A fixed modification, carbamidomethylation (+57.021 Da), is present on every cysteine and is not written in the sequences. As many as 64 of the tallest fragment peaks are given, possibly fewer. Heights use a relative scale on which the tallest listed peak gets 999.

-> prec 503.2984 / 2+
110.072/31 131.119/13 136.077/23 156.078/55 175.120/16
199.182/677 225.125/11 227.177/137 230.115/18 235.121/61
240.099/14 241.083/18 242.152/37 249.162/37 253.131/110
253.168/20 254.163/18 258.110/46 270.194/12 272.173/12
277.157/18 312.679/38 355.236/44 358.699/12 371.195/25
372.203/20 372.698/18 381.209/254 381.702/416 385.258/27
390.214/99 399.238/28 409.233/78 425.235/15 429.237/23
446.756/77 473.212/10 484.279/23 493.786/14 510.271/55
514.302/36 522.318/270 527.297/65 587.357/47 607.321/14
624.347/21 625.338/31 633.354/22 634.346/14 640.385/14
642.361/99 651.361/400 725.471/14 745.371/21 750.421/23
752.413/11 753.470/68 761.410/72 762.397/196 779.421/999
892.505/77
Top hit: LIQELRPH, probability 0.99
Chemical formula: C45H76N14O12
Calculated mass: 1004.5767 Da
Precursor error: +5.5 ppm
Matched intensity: 86%
Bond coverage: 7 of 7
From protein: Ethanolamine kinase 2 (ETNK2, Q9NVF9)
Location: 70-77
Taxon: Homo sapiens
Measured neutral mass: 1004.582 Da
Order taken from the database: none
Peak assignments: 110.072 = H immonium; 156.078 = y1; 199.182 = a2; 227.177 = b2; 230.115 = internal QE-CO; 235.121 = y2-H2O; 240.099 = internal QE-H2O; 242.152 = internal IQ; 253.131 = y2; 254.163 = internal RP; 258.110 = internal QE; 270.194 = internal LR; 355.236 = b3; 371.195 = internal IQE; 381.209 = y6-H2O²⁺; 381.702 = y6-NH3²⁺; 390.214 = y6²⁺; 399.238 = internal ELR; 409.233 = y3; 446.756 = y7²⁺; 484.279 = b4; 522.318 = y4; 527.297 = internal QELR; 633.354 = y5-H2O; 651.361 = y5; 725.471 = a6; 753.470 = b6; 761.410 = y6-H2O; 762.397 = y6-NH3; 779.421 = y6; 892.505 = y7

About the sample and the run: Origin (species): Homo sapiens. Precursors were fragmented using HCD.